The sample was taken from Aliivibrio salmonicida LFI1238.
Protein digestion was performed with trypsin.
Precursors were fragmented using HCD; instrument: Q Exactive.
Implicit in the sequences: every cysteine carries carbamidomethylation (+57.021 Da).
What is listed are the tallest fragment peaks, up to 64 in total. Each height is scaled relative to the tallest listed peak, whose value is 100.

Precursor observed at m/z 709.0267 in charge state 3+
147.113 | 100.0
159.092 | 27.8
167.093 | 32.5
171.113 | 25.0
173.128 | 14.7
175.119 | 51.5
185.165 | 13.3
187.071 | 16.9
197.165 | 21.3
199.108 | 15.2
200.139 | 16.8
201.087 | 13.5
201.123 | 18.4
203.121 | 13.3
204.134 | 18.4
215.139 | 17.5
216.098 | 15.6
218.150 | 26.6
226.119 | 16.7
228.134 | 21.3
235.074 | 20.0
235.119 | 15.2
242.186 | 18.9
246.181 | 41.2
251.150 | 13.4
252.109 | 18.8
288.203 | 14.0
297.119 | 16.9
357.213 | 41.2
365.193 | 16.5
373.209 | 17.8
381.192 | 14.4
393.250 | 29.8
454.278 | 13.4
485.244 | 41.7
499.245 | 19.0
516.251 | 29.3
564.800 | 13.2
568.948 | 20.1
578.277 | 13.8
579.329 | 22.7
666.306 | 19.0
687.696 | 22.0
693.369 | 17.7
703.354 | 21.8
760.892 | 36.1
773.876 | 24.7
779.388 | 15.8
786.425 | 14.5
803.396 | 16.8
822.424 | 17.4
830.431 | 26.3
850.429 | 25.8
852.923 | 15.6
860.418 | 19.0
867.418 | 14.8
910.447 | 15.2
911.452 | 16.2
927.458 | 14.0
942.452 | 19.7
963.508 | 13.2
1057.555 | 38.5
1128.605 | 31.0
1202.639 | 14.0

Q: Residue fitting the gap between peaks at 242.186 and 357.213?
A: The peaks are 115.027 apart, matching asparagine (N) with deamidation with residue mass 115.027.

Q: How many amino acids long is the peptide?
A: It contains 19 residues.

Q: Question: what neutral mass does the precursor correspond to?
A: In daltons, 2124.058, from (m/z − 1.00728) × 3.

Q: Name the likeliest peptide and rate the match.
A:
1. KLN(deam)M(ox)TPTGHAGGIHNWFVK	confident, 99%

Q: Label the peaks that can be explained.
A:
147.113 → y1
159.092 → immonium W
228.134 → internal-GGI
242.186 → b2
246.181 → y2
357.213 → b3
365.193 → internal-IHN
393.250 → y3
499.245 → b9²⁺
564.800 → y10²⁺
579.329 → y4
687.696 → prec-CH4SO³⁺
693.369 → y5
703.354 → prec-NH3³⁺
760.892 → y14²⁺
773.876 → b15²⁺
803.396 → b7
830.431 → y6
860.418 → b8
910.447 → y17-CH4SO²⁺
942.452 → y17²⁺
1057.555 → y9
1128.605 → y10

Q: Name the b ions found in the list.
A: b2, b3, b7, b8, b9 and b15.

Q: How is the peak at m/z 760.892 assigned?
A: What appears at m/z 760.892 is y14²⁺, namely the last 14 residues (PTGHAGGIHNWFVK), charge 2+.

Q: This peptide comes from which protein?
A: Protein PmbA (Protein TldE) (pmbA, B6EM96), residues 333 to 351.